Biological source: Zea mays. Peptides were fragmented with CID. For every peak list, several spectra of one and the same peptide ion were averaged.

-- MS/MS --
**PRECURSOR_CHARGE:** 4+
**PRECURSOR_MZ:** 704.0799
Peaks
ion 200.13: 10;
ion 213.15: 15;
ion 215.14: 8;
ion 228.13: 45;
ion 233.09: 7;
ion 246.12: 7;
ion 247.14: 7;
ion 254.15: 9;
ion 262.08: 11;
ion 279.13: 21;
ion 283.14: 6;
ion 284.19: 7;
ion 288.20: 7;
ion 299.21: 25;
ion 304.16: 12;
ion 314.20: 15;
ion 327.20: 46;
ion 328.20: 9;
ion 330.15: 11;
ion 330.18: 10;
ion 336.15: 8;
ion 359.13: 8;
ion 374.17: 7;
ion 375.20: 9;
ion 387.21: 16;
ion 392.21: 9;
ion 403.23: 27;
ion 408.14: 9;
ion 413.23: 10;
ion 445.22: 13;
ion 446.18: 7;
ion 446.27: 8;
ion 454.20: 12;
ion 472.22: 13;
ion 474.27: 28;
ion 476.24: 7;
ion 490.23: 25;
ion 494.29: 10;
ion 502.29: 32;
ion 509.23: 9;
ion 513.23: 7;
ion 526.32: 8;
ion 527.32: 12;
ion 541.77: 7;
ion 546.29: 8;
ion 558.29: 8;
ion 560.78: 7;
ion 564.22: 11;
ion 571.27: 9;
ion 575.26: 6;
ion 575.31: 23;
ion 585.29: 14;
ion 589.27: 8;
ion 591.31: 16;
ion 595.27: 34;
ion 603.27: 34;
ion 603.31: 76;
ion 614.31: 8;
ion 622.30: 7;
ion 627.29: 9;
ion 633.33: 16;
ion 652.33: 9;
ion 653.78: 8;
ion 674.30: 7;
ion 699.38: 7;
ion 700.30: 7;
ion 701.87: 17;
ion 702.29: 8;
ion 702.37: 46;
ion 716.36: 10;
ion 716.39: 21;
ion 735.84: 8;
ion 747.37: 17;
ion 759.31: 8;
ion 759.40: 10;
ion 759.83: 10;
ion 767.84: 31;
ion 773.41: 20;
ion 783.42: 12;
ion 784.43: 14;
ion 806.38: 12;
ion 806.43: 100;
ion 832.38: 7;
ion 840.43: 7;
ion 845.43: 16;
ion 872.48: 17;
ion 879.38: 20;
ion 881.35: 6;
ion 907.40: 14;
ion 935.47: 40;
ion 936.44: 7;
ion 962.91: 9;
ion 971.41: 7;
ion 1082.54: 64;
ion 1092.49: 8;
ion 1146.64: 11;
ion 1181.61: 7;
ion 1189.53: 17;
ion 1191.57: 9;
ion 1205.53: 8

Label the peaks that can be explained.
304.16	y2
403.23	y3
502.29	y4
633.33	y5
747.37	y6
907.40	y7
454.20	y7++
1092.49	y9
1189.53	y10
595.27	y10++
767.84	y13++
971.41	y16++
490.23	b5
603.31	b6
716.39	b7
773.41	b8
872.48	b9
509.23	y8-H2O++
735.84	y13-CH4SO++
759.31	y13-NH3++
881.35	y15-NH3++
359.13	b4-H2O
472.22	b5-H2O
585.29	b6-H2O
575.31	a6
283.14	internal PGQ
284.19	internal IIG
314.20	internal SLI
330.18	internal MVV
408.14	internal YDE

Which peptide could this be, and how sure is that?
TGMSLIIGVYDEPM(ox)TPGQC(cam)NMVVER
Conf.: 0.99
Alternative assignments: none close

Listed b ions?
b5, b6, b7, b8 and b9.